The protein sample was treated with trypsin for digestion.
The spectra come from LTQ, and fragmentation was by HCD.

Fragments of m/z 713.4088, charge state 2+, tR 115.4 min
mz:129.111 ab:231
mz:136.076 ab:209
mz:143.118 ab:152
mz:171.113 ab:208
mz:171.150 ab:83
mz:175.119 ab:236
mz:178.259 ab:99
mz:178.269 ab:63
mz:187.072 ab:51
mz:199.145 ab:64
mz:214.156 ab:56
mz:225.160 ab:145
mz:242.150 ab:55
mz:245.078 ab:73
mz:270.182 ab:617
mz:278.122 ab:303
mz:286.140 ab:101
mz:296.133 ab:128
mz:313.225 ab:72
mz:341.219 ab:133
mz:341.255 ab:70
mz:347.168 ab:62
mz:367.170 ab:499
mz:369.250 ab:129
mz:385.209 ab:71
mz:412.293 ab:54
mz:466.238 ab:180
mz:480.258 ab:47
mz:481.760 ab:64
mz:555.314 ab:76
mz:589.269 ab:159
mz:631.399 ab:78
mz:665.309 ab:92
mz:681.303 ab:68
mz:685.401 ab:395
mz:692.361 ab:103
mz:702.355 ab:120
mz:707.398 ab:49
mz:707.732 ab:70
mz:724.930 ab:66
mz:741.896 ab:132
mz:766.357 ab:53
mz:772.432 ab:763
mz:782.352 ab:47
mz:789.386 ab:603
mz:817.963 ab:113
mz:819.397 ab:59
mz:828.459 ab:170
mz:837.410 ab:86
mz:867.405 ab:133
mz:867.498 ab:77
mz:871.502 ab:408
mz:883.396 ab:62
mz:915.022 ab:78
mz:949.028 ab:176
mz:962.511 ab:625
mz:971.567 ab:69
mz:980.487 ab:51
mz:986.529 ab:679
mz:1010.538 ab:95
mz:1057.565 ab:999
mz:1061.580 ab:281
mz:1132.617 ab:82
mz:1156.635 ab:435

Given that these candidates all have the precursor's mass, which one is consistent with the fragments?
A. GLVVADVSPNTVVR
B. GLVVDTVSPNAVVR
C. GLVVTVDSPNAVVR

Final answer: A, GLVVADVSPNTVVR. In terms of matched b and y ions, the counts are 11 for A, 6 for B and 6 for C.

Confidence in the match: almost certain
Assigned peaks: [(143.118, "a2"), (171.113, "b2"), (171.150, "int. VV-CO"), (175.119, "y1"), (187.072, "int. AD"), (199.145, "int. VV"), (270.182, "b3"), (286.140, "int. VAD"), (341.255, "a4"), (369.250, "b4"), (385.209, "int. VVAD"), (555.314, "b6"), (685.401, "y6"), (772.432, "y7"), (871.502, "y8"), (986.529, "y9"), (1057.565, "y10"), (1156.635, "y11")]